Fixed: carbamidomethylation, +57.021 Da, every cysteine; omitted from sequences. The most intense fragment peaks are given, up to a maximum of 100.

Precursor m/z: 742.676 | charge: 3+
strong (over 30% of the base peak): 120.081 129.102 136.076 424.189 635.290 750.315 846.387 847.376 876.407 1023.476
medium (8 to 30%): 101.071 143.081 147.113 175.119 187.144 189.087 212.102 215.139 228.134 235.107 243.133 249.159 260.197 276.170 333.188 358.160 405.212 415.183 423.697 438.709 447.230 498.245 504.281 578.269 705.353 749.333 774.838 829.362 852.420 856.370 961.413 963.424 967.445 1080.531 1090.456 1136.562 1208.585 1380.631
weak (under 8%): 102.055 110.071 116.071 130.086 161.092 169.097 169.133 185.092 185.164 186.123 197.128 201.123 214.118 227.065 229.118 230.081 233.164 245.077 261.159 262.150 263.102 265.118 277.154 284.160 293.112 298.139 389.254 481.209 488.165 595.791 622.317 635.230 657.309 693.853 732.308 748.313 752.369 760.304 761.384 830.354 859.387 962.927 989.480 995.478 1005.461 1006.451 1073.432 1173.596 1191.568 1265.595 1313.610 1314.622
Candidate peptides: {"FKIDEQDFIEDPNGMNASR": "98%"}
Modified residues: none
Monoisotopic mass: 2225.0059 Da
Explained intensity: 53%
Measured neutral mass: 2225.006 Da
Stretches of unproven order: F1-K2, E5-Q6
Matched peaks: {"immonium Q": 101.071, "immonium E": 102.055, "immonium F": 120.081, "y1": 175.119, "b3-H2O++": 186.123, "internal ID-CO": 201.123, "internal PN": 212.102, "internal IE-CO": 215.139, "internal DE-H2O": 227.065, "internal ID": 229.118, "internal FI-CO": 233.164, "internal DF-CO": 235.107, "internal IE": 243.133, "internal DE": 245.077, "internal FI": 261.159, "y2": 262.150, "internal DF": 263.102, "b2": 276.170, "y3": 333.188, "internal IDE": 358.160, "b3": 389.254, "y8-NH3++": 415.183, "y8++": 423.697, "b7++": 438.709, "y4": 447.230, "y9++": 481.209, "b4": 504.281, "y5": 578.269, "y6": 635.290, "y7-NH3": 732.308, "y7": 749.333, "b6": 761.384, "y8-NH3": 829.362, "y8": 846.387, "b7-NH3": 859.387, "b7": 876.407, "y9": 961.413, "a8": 995.478, "b8-H2O": 1005.461, "b8-NH3": 1006.451, "b8": 1023.476, "y10-NH3": 1073.432, "y10": 1090.456, "b9": 1136.562, "b10": 1265.595, "b11": 1380.631}

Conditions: Conditions of this sample: organism: microbial mat metagenome (Epsilon- and Gammaproteobacteria); material: filamentous microbial biofilm; setting: shallow-water marine gas vent, about 3 m depth; extract: total protein, Laemmli buffer and urea, in-gel trypsin digest; method: label-free nanoLC-MS/MS, C18, Q Exactive HF, data-dependent acquisition. Proteins were digested with trypsin.